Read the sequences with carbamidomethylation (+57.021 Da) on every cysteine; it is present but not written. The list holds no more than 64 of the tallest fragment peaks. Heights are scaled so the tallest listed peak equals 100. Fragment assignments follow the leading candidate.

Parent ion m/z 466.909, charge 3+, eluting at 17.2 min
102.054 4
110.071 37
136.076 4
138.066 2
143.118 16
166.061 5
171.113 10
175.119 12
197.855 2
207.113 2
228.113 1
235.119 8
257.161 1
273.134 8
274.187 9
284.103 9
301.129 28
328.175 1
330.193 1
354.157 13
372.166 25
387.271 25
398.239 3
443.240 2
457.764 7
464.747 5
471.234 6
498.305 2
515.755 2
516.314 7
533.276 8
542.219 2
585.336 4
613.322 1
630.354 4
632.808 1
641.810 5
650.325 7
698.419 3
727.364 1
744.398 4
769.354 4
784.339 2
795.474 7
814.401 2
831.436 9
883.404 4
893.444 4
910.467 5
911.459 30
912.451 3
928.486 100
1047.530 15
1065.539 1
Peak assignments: Imm-E 102.054; Imm-H 110.071; Imm-Y 136.076; a2 143.118; b2 171.113; y1 175.119; internal HP 235.119; y2-NH3 257.161; internal YH-CO 273.134; y2 274.187; internal YH 301.129; internal AYH 372.166; y3 387.271; a4 443.240; y8++ 464.747; b4 471.234; y4-H2O 498.305; y4 516.314; y9++ 533.276; internal PSNNE 542.219; y5-NH3 613.322; y5 630.354; y11-NH3++ 641.810; y11++ 650.325; y6-NH3 727.364; y6 744.398; b7 769.354; y7-NH3 814.401; y7 831.436; b8 883.404; y8-H2O 910.467; y8-NH3 911.459; y8 928.486; y9-H2O 1047.530; y9 1065.539
Best candidate: VAYHPSNNELVR
Confidence: confident, 99%
Mods: none | Formula: C61H95N19O19 | Theoretical neutral mass: 1397.7052 Da | Share of listed intensity explained: 85% | Bonds covered: 11 of 11 | Taxon: Sordaria macrospora | Order not shown by the fragments: none

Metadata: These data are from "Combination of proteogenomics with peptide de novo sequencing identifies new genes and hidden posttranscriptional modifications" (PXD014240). The origin of the sample is Sordaria macrospora. Sample details: strain: R19027 (wild type); genotype: wild type; genome: PRJNA391581; material: mycelium; time: 7 days; medium: BMM liquid medium; method: trypsin digestion, pH 8. Digested with trypsin.